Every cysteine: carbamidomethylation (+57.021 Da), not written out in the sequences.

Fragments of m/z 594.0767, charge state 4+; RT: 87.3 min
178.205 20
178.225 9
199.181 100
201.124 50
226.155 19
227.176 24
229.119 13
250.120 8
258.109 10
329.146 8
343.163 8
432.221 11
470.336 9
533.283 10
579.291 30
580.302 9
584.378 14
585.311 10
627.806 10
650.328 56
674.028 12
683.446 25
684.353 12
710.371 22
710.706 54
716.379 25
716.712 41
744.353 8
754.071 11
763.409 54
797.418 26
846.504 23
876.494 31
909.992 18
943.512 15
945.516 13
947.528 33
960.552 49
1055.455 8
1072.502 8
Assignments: 199.181: a2+; 226.155: internal PK; 227.176: b2+; 258.109: internal QE; 329.146: internal QEA; 432.221: y3+; 579.291: y4+; 585.311: b10++; 650.328: y5+; 716.379: y18+++; 716.712: y18+++ 13C; 744.353: internal PKPEYE; 754.071: y19+++; 763.409: y6+; 797.418: y13++; 876.494: y7+; 909.992: y15++; 945.516: y16++; 947.528: y8+
Assignment: LIQEAPKPEYEKALLAFQER 99%
PTMs: none | Chemical formula: C109H173N27O32 | Precursor error: +1.6 ppm | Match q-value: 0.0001 | Observed mass: 2372.278 Da

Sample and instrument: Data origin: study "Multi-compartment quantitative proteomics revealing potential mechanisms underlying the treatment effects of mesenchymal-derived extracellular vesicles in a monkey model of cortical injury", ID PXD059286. Sample species: Macaca mulatta. The sample: material: depleted plasma; health: cortical injury of primary motor cortex; time: 14 days after injury (before second infusion). The enzyme used for digestion was trypsin. Peptides were fragmented with HCD and the spectra were recorded on Orbitrap Fusion Lumos.